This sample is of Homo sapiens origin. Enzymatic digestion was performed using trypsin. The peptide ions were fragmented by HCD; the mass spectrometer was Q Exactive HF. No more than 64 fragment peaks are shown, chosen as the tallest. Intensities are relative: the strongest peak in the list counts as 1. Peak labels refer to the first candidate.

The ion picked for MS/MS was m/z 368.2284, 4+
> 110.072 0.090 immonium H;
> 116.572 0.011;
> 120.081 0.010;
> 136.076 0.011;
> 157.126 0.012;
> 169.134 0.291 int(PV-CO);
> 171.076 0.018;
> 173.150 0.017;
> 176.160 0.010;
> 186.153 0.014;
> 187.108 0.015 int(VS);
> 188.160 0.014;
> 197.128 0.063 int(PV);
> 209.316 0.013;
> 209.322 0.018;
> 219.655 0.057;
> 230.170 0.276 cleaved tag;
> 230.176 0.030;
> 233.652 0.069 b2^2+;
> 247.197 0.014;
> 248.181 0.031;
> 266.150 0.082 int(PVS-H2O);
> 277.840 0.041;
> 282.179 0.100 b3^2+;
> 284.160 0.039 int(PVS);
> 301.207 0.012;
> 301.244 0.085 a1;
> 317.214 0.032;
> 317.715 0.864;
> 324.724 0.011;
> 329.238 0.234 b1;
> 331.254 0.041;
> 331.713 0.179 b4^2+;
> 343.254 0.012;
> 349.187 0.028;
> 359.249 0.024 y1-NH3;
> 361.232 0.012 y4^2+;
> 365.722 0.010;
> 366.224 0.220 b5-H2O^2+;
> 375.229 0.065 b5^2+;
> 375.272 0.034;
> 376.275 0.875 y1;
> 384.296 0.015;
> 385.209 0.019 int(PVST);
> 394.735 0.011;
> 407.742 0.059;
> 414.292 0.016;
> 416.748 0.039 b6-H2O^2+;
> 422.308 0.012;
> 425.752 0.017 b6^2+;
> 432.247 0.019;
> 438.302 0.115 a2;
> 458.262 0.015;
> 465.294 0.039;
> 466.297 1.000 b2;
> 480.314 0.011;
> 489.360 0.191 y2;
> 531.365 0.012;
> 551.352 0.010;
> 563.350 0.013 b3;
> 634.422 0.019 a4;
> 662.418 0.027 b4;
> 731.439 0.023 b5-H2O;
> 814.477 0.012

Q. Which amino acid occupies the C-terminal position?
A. Lysine (K)

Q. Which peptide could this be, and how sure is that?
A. [TMT6plex]-VHPVSTMIK[TMT6plex]
Certainty: near certain

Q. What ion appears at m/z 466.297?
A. The ion at m/z 466.297 is b2, corresponding to the first 2 residues (VH), charge 1+.

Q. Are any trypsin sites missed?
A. No missed cleavages.

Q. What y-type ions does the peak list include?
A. y1, y2 and y4.